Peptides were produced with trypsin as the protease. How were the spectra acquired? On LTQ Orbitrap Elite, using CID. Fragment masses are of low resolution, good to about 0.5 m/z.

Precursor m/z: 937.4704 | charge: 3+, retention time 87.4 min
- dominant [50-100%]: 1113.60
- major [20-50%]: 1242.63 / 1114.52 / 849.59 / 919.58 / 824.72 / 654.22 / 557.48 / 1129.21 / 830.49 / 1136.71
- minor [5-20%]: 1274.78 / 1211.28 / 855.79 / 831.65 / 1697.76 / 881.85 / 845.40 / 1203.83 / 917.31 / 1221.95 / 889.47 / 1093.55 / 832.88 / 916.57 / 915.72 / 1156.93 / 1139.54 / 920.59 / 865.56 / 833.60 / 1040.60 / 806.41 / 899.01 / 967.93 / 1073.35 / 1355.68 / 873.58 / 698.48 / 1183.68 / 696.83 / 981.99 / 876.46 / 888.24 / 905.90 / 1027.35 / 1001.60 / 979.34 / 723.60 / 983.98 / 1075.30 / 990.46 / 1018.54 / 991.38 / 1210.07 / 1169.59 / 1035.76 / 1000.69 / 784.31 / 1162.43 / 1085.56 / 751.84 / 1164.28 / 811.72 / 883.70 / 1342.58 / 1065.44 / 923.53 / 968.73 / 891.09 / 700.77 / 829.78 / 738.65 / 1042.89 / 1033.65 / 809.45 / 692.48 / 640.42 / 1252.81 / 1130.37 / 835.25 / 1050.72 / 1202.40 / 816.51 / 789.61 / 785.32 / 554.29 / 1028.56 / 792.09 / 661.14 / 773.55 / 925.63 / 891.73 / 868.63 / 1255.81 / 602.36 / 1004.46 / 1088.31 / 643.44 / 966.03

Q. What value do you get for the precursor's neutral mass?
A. That works out to 2809.389 Da: (m/z − 1.00728) × 3.

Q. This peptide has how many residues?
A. 24 residues.

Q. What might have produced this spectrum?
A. {"DFPEIEVVAINDLLEPDYLAYMLK": "good"}

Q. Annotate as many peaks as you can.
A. {"y4+": 554.29, "y9++ or b10++": 557.48, "b5+": 602.36, "b7+": 830.49, "y14++ or b15++": 849.59, "y15++": 905.90, "y18++": 1040.60, "b19++": 1093.55, "y9+ or b10+": 1113.60, "b20++": 1129.21, "y10+": 1242.63, "y22++": 1274.78, "b12+": 1342.58, "y11+": 1355.68, "y14+ or b15+": 1697.76}

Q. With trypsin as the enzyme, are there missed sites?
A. Zero missed sites.

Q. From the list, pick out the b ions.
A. b5, b7, b12, b19 and b20.

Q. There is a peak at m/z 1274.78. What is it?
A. The peak at m/z 1274.78 is y22++: the last 22 residues (PEIEVVAINDLLEPDYLAYMLK), charge 2+.